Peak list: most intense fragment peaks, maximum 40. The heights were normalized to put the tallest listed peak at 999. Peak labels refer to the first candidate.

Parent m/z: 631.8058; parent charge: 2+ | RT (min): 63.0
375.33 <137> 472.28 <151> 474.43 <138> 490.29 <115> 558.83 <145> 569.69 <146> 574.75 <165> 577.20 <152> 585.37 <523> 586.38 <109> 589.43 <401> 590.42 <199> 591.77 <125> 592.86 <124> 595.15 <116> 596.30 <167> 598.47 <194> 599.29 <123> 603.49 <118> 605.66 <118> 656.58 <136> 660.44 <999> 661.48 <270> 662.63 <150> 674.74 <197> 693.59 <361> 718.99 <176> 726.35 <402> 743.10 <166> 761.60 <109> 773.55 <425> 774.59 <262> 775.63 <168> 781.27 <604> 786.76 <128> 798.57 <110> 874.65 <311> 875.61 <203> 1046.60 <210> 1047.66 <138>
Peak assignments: y3 (375.33), y4 (474.43), y5 (589.43), y6 (660.44), y7 (773.55), y8 (874.65), b5 (490.29), b6 (603.49), b5-H2O (472.28), b6-H2O (585.37), b6-H2O isotope (586.38), y5 isotope (590.42), y6 isotope (661.48), y7 isotope (774.59), y8 isotope (875.61)
Peptide call: AGEMTIADVAER
Estimated confidence: secure, 99%
Modifications: none; Formula: C51H87N15O20S; Monoisotopic mass: 1261.5973 Da; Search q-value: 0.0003; Source protein: Uncharacterized protein (JK351_17070, A0A8T5CHZ0); Residues: 188-199; Order taken from the database: A1-M4, A10-R12

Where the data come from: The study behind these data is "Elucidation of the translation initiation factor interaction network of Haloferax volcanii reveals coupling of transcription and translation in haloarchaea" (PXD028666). This one is from Haloferax volcanii. The sample: material: cytoplasmic extract, nickel affinity eluate; extract: His6-tag co-affinity isolation, tryptic digest. The protease here was trypsin. Acquisition details: instrument LTQ Orbitrap Velos, fragmentation CID. Fragment masses are of low resolution, good to about 0.5 m/z.